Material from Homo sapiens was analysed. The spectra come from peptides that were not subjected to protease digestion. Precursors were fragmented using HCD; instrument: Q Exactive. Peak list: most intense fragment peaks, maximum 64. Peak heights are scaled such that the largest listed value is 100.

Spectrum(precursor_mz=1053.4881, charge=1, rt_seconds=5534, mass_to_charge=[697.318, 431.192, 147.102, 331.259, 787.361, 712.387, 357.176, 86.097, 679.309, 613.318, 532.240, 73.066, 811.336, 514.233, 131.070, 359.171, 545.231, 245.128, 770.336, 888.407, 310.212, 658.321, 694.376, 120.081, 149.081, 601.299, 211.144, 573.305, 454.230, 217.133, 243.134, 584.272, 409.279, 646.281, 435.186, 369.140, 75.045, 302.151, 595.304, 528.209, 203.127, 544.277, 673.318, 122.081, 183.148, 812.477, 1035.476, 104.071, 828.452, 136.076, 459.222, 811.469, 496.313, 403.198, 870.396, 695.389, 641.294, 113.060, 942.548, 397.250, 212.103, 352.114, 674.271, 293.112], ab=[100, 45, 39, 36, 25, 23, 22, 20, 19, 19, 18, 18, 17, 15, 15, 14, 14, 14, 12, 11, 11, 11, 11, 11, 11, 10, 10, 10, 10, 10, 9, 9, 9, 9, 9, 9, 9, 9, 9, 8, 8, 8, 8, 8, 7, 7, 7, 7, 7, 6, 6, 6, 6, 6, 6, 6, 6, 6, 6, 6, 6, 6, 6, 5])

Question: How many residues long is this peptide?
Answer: The peptide is 9 residues long.

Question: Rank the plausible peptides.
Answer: IENPFGETF
Match confidence: very high, 99%
Other possibilities: none in contention

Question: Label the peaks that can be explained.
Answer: 697.318 = y6 | 431.192 = internal PFGE | 787.361 = b7 | 357.176 = b3 | 86.097 = imm. L/I | 679.309 = y6-H2O | 532.240 = internal PFGET | 359.171 = internal NPF | 770.336 = b7-NH3 | 888.407 = b8 | 658.321 = b6 | 120.081 = imm. F | 601.299 = b5 | 573.305 = a5 | 454.230 = b4 | 243.134 = b2 | 584.272 = b5-NH3 | 435.186 = y4-H2O | 302.151 = internal PFG | 1035.476 = parent-H2O | 870.396 = b8-H2O | 641.294 = b6-NH3